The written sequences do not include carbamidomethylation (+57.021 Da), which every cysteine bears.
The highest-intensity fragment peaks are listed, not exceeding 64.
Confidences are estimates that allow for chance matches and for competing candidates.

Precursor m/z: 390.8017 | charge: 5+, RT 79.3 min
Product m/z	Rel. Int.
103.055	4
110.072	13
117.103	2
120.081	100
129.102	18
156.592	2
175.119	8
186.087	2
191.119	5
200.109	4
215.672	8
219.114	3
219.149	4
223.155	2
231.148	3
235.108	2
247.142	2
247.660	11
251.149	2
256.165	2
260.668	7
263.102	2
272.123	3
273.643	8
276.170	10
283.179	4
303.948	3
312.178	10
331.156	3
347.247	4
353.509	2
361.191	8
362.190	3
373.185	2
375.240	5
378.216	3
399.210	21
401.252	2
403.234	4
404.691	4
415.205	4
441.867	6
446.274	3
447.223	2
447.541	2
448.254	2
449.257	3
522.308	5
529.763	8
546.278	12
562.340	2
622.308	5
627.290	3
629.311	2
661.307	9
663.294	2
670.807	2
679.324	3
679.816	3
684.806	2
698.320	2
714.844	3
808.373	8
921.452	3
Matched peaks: 175.119 -> y1, 312.178 -> y2, 156.592 -> y2^2+, 399.210 -> y3, 200.109 -> y3^2+, 546.278 -> y4, 273.643 -> y4^2+, 661.307 -> y5, 331.156 -> y5^2+, 808.373 -> y6, 404.691 -> y6^2+, 921.452 -> y7, 529.763 -> y8^2+, 353.509 -> y8^3+, 622.308 -> y10^2+, 415.205 -> y10^3+, 679.324 -> y11^2+, 714.844 -> y12^2+, 276.170 -> b2, 375.240 -> b3, 522.308 -> b4, 670.807 -> y11-17^2+, 347.247 -> a3, 186.087 -> internal AN, 191.119 -> internal FA-28, 219.114 -> internal FA, 219.149 -> internal VF-28, 223.155 -> internal HL-28, 235.108 -> internal FS, 247.142 -> internal VF, 251.149 -> internal HL, 263.102 -> internal FD, 446.274 -> internal KVFA, 110.072 -> immonium H, 120.081 -> immonium F
Best match: FKVFANGQHLFDFSHR
Posterior probability: 99%
Modifications: none | Elemental formula: C92H128N26O22 | Mass error: +1.3 ppm | Share of listed intensity explained: 70% | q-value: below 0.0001 | From protein: Galectin-4 (Lgals4, Q8K419) | Taxon: Mus musculus | Order not shown by the fragments: F1-K2, G7-Q8

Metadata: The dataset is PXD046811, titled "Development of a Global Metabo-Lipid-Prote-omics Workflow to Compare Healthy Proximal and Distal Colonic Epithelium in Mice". Sampled organism(s): Mus musculus. Conditions of this sample: genotype: wild type; health: healthy. Digest: trypsin. Mass spectrometer Q Exactive HF-X, fragmentation HCD.